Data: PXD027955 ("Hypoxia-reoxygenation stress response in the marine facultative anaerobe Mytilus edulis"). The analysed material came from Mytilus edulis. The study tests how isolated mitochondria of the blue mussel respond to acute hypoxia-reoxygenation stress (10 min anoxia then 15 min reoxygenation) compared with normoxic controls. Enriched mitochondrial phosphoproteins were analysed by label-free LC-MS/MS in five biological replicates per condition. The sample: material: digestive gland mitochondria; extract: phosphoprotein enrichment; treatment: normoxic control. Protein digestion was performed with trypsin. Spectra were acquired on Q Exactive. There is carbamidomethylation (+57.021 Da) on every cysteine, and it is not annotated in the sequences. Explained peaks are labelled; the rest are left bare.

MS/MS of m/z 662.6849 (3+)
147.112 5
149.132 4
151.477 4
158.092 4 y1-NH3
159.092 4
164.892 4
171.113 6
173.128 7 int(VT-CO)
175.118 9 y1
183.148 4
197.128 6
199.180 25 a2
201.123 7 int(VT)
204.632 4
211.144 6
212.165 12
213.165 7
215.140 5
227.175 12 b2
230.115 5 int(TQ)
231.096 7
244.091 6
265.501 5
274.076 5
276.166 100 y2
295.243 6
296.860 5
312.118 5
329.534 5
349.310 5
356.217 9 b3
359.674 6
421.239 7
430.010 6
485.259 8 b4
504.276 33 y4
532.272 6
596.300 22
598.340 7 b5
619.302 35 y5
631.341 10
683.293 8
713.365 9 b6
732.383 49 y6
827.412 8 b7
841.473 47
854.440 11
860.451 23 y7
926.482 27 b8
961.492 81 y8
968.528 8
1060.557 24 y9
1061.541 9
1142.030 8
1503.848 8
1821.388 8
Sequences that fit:
  LLEELDNVVTQLDLDTR: 99%
Mods: none
Explained intensity: 63%
Bond coverage: 14 of 16
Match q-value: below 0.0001
Protein match: EXOC1 (MEDL_20366, A0A8S3RHU5)
Protein positions: 303-319
Species: Mytilus edulis